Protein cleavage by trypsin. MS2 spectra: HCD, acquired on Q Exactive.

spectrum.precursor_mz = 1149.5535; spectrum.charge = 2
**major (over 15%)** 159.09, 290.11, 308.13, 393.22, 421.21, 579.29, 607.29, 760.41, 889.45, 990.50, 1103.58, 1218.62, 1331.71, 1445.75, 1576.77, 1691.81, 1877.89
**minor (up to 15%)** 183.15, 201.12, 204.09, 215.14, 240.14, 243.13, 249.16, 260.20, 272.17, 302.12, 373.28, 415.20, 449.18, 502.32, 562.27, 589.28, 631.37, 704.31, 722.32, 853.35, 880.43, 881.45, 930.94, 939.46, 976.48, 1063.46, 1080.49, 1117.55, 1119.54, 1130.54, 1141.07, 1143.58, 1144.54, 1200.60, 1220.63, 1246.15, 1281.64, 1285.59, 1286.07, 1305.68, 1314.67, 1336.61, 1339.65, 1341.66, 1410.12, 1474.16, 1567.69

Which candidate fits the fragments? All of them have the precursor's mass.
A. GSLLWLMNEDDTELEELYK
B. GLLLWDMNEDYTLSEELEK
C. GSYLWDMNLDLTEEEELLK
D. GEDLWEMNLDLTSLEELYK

It's C: GSYLWDMNLDLTEEEELLK. Counting the matched b and y ions gives 0 for A, 0 for B, 21 for C and 1 for D.

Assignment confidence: 90%
Fragment assignments: {"y10": 1218.62, "y14": 1691.81, "b3-H2O": 290.11, "y12": 1445.75, "y15": 1877.89, "b3": 308.13, "y11": 1331.71, "y8": 990.50, "b4": 421.21, "y13": 1576.77, "y9": 1103.58, "b5": 607.29, "a4": 393.22, "y7": 889.45, "imm. W": 159.09, "a5": 579.29, "y6": 760.41, "y3": 373.28, "y4": 502.32, "y5": 631.37, "y2": 260.20, "b6-H2O": 704.31, "b9": 1080.49, "int(LWD)": 415.20, "y11-NH3": 1314.67, "b7": 853.35, "int(EL)": 243.13, "int(WD)": 302.12, "b5-H2O": 589.28, "b6": 722.32, "y10-H2O": 1200.60, "int(LT)": 215.14, "y15²⁺": 939.46, "b9-NH3": 1063.46, "y15-NH3²⁺": 930.94}